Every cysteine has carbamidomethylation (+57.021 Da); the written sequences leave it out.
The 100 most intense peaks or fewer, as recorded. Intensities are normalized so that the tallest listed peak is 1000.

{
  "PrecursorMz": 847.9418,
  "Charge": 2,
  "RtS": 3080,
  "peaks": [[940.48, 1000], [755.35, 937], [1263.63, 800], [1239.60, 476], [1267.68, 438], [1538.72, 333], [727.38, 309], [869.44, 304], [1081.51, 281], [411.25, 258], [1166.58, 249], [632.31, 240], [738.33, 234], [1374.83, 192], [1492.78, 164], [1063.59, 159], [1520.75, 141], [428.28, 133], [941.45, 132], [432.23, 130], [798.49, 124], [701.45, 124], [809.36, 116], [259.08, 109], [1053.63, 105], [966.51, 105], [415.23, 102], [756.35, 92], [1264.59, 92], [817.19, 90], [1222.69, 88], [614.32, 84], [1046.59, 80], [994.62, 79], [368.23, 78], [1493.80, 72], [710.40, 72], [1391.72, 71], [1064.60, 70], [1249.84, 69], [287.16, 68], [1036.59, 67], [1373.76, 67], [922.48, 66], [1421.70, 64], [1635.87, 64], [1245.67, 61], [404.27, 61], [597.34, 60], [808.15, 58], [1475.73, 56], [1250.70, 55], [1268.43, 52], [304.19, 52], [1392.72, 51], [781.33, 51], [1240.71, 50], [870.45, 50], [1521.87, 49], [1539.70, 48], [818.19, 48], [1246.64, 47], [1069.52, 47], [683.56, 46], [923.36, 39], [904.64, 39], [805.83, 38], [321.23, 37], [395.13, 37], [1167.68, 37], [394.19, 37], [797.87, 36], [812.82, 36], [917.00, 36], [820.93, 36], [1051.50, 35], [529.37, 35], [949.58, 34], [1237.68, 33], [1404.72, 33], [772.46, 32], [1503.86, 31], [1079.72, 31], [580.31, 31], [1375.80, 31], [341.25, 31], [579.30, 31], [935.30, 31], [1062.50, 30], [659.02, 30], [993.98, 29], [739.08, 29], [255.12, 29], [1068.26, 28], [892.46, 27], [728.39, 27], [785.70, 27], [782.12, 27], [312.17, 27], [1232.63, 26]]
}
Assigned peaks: 428.28 -> y4, 614.32 -> y5 +W, 701.45 -> y6 +S, 772.46 -> y7 +A, 869.44 -> y8 +P, 940.48 -> y9 +A, 1069.52 -> y10 +E, 1166.58 -> y11 +P, 1263.63 -> y12 +P, 632.31 -> y12 2+, 1391.72 -> y13 +Q, 1538.72 -> y14 +F, 304.19 -> b2 +RF, 432.23 -> b3 +Q, 529.37 -> b4 +P, 755.35 -> b6 +PE, 994.62 -> b9 +APA, 1081.51 -> b10 +S, 1267.68 -> b11 +W, 1421.70 -> b13 +PG, 1520.75 -> b14 +V, 411.25 -> y4-NH3, 597.34 -> y5-NH3, 922.48 -> y9-H2O, 1051.50 -> y10-H2O, 1245.67 -> y12-H2O, 1373.76 -> y13-H2O, 287.16 -> b2-NH3, 415.23 -> b3-NH3, 738.33 -> b6-NH3, 809.36 -> b7-NH3, 1063.59 -> b10-H2O, 1404.72 -> b13-NH3, 404.27 -> a3, 727.38 -> a6, 798.49 -> a7, 966.51 -> a9, 1239.60 -> a11, 1492.78 -> a14, 756.35 -> b6 isotope, 870.45 -> y8 isotope, 941.45 -> y9 isotope, 1167.68 -> y11 isotope, 1264.59 -> y12 isotope, 1392.72 -> y13 isotope, 1521.87 -> b14 isotope, 1539.70 -> y14 isotope
Ranking:
* RFQPPEAPASWPGVR, probability 99%
Modified residues: none
Calculated mass: 1693.8689 Da
Explained intensity: 77%
Bonds covered: 13 of 14
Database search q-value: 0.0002
Stretches of unproven order: P12-G13

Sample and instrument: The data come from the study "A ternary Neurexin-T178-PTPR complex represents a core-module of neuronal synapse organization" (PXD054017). The study covers Mus musculus and Rattus norvegicus. Experimental condition: material: brain membrane fraction; treatment: affinity purification with anti-GBRA1; method: Orbitrap Elite, CID top10. Cleavage enzyme: trypsin. Expect fragment mass errors of up to 0.5 m/z.